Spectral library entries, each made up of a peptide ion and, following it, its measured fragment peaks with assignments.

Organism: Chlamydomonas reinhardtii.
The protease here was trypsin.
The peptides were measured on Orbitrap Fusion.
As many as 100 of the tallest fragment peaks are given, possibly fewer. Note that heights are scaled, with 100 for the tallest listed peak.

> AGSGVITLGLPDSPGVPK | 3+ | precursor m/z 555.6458
129.1023 10 y1-H2O
143.1178 10
147.1126 10 y1
178.9596 6
185.0919 6 SP internal
187.1443 6 IT-CO internal
188.9084 6
200.3456 6
213.0868 11 PD internal
215.1380 6 IT internal
219.9400 5
226.1188 6
226.1547 10 y2-H2O
228.9912 6
229.3582 6
241.3555 6
244.1654 46 y2
249.3547 5
254.1493 10 PGV internal
272.1600 8 TLG internal
284.6568 7
300.1189 8 PDS internal
313.1859 7
337.6671 6
343.2344 6 y3
344.1928 9 a5
345.4294 5
348.2198 6
348.2922 5
364.4386 6
371.2293 7 GVIT internal
372.1873 10 b5
378.7696 7
380.2967 5
380.5022 6
383.2299 6 y4-NH3
386.6523 6
391.1359 6
398.7130 95 y8^2
427.7712 10
439.7059 6
454.1924 11 PDSPG internal
491.2533 6
494.5877 6
497.3079 23 y5
525.2249 5
525.2657 9
535.2510 11
538.0839 7
553.2618 33 PDSPGV internal
584.3399 19 y6
585.6545 6
595.3902 6
600.3704 6
610.3576 7
622.3561 6
625.3323 8
636.0787 6
644.5106 6
656.3802 7
673.2726 7
690.0530 6
690.3986 6
693.3257 6
699.3665 16 y7
728.4285 6 a9
738.4139 31 b9-H2O
756.4246 21 b9
763.0054 5
781.3635 6
796.4202 100 y8
852.3995 6
903.3504 6
907.3631 8
928.1663 6
949.5151 5
966.5248 10 y10
1032.8540 6
1049.5081 6
1079.3273 6
1143.8088 7
1236.2782 7
1244.1025 9
1250.6564 5
1279.7710 6
1289.8525 6
1332.5895 6
1381.4731 6
1389.6410 6
1404.7183 5
1444.4307 6
1449.2507 6
1534.6943 5
1548.2153 7
1562.1471 9
1565.0021 7
1568.9358 6
1584.6246 7
1622.1455 5
1636.5911 6
How sure: high, 99%

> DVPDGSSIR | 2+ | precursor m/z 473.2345
70.0658 100 immonium P
72.0814 28 immonium V
86.0969 27 immonium L/I
115.1230 8
171.1134 8
175.1185 7 y1
185.0913 20 PD-CO internal
187.1079 90 a2
201.1021 7
213.0874 12 PD internal
215.1032 8 b2
242.1483 8
357.1826 11 y7-H2O^2
366.1884 88 y7^2
519.2865 69 y5
591.2527 8
634.3151 66 y6
731.3694 39 y7
How sure: high, 98%

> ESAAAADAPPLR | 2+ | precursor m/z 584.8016
116.7706 11
130.0864 17
136.0756 44
152.0567 25
172.5955 20
185.0920 20
185.1649 94
212.6465 17
224.1023 24
236.6082 21
250.4897 19
252.1976 18
300.3447 20
306.0819 20
310.8063 17
314.1009 21
322.3530 23
327.5222 22
339.2697 21
341.1448 38 b4-H2O
343.5522 21
347.1067 21
362.0268 21
366.3407 20
380.0687 17
412.1820 37 b5-H2O
433.6289 27
444.4740 21
465.2840 24 y4-NH3
472.2513 28
482.3082 57 y4
486.6231 20
491.9705 23
504.5489 20
513.0649 21
513.9785 19
523.8085 20
553.3452 70 y5
557.0410 21
569.3272 20
574.2894 20
600.7499 27
626.3781 20
626.4527 20
632.8372 21
646.8860 19
668.3718 55 y6
674.1988 20
674.3307 29
710.3303 22
725.1122 20
735.3040 25
739.4084 92 y7
758.8256 20
769.3322 78
769.8345 100
804.5027 21
810.4467 40 y8
818.8677 34
826.6696 19
828.7385 20
835.2696 22
859.5970 22
860.7704 21
866.5030 19
881.4827 34 y9
918.5345 20
926.5922 20
948.7720 19
951.4292 20
952.8413 24
957.7374 23
988.5787 21
994.4261 21
1019.5646 22
1027.7207 23
1059.3301 23
1060.4729 22
How sure: high, 99%